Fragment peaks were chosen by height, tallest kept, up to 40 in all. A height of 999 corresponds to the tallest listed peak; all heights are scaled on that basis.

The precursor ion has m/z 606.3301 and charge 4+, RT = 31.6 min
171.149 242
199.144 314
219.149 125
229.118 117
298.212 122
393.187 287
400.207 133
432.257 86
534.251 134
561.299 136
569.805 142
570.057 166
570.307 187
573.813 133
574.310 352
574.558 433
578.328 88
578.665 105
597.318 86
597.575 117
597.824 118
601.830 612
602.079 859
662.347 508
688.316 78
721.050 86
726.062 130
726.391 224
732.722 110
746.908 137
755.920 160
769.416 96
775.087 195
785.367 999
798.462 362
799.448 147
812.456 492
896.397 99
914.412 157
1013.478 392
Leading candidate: VFGRQQTLSRHLSLHTEERK
Posterior probability: 90%
Lower-ranked matches: none
PTMs: none
Formula: C104H172N36O31
Theoretical neutral mass: 2421.2989 Da
Matched intensity: 41%
Bond coverage: 8 of 19
Source protein: Zinc finger protein 827 (ZNF827, Q17R98)
Protein positions: 825-844
Observed mass: 2421.291 Da
Residues whose order the peaks leave open: G3-L8, S9-S13, E18-K20
What each peak is: 602.079 = prec-17^4+, 601.830 = prec-18^4+, 662.347 = y5, 812.456 = b14^2+, 726.391 = y18^3+ iso1, 775.087 = y19^3+, 755.920 = b13^2+, 746.908 = y12^2+, 561.299 = y4, 400.207 = y6^2+, 726.062 = y18^3+, 219.149 = a2, 578.328 = b10-18^2+, 432.257 = y3

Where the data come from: Species sampled: Homo sapiens. The sample: strain: U2OS; treatment: hydroxyurea; time: 2 h; extract: His10-SUMO-2 conjugate purification (denaturing). Digestion was done with trypsin. Fragmentation mode: HCD.